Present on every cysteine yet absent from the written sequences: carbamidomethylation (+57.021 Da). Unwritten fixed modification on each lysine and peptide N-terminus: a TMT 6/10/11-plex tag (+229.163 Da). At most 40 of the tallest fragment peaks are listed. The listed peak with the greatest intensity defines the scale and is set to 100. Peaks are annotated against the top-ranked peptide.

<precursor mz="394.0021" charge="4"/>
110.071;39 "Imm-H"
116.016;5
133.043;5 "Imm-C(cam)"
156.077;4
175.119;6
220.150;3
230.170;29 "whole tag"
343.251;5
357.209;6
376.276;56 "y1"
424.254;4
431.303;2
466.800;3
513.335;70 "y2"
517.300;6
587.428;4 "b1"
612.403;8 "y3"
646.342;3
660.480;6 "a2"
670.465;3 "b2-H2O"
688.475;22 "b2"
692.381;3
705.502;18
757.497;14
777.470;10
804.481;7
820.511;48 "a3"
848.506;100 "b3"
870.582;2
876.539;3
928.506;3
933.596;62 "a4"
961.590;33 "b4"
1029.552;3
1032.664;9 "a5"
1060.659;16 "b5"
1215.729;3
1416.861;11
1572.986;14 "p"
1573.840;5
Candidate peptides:
#1 KTCIVHK [99%]
Modified residues: only the fixed ones | Molecular formula: C62[13C]12H128N15[15N]3O16S | Monoisotopic mass: 1571.9790 Da | Mass error: +0.2 ppm | Explained intensity: 80% | Bonds covered: 6 of 6 | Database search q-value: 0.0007 | Protein match: Gastrokine-1 (GKN1, Q9NS71) | Protein positions: 79-85 | Protein's organism: Homo sapiens | Order not fixed by the main ion series: none

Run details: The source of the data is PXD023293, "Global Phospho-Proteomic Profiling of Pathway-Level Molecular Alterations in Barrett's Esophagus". Sample: Homo sapiens. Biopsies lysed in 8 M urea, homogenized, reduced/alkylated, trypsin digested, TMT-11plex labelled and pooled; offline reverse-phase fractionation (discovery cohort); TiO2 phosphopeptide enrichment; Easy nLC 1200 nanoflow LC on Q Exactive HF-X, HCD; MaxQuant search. Experimental condition: material: esophageal biopsy; multiplexed: Barrett's esophagus, paired adjacent normal and non-Barrett's control biopsies. The sample was digested using trypsin. MS instrument: Q Exactive HF-X. Fragment m/z values are singly charged equivalents where a charge could be assigned, and as recorded otherwise.